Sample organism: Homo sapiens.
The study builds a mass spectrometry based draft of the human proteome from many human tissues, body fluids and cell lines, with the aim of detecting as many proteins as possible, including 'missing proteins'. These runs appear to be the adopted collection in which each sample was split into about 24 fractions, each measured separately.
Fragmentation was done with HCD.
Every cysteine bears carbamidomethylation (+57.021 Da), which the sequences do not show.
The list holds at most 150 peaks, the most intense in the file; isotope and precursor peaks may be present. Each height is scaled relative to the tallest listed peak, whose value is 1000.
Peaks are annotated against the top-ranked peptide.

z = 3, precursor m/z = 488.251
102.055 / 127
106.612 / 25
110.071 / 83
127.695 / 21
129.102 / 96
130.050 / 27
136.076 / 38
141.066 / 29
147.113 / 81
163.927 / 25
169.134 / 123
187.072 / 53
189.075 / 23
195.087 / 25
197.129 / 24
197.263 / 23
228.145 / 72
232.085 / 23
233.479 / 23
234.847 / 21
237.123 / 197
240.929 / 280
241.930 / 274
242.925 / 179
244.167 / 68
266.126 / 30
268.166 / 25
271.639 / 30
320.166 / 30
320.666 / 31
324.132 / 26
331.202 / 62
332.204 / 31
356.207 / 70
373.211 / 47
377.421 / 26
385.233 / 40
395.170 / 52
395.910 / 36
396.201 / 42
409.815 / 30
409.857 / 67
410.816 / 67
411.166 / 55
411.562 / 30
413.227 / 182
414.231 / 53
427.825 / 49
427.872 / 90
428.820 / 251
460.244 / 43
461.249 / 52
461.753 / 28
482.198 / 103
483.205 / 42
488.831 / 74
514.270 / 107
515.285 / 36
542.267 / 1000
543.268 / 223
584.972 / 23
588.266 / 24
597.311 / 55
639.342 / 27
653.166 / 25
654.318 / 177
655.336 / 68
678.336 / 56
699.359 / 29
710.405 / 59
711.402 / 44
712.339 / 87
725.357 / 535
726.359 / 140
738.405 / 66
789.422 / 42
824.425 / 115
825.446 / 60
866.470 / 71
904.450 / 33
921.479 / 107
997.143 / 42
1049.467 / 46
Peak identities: y1 +K (147.113) | y2 +P (244.167) | y3 +S (331.202) | y4 +E (460.244) | y5 +H (597.311) | y6 +G (654.318) | y7 +A (725.357) | y8 +V (824.425) | y9 +P (921.479) | y9++ (461.249) | b2 +RA (228.145) | b3 +Q (356.207) | b4 +G (413.227) | b5 +E (542.267) | b5++ (271.639) | b6++ +P (320.166) | b7 +V (738.405) | y1-H2O (129.102) | y9-NH3 (904.450) | b4-NH3 (396.201) | a4 (385.233) | int. PV-CO (169.134) | int. GE (187.072) | int. GH (195.087) | int. PV (197.129) | int. AGH (266.126) | int. PVA (268.166) | int. GHE (324.132) | int. AGHE (395.170) | int. GHES (411.166) | imm. E (102.055) | imm. H (110.071) | y3 13C (332.204) | b4 13C (414.231) | y9++ 13C (461.753) | b5 13C (543.268) | y7 13C (726.359)
Interpretation: RAQGEPVAGHESPK (very strong, 99%)
Modifications: none; Chemical formula: C61H99N21O21; Calculated mass: 1461.7324 Da; Matched intensity: 57%; Bonds covered: 12 of 13; Source protein: Protein transport protein Sec31A (SEC31A, O94979); Organism: Homo sapiens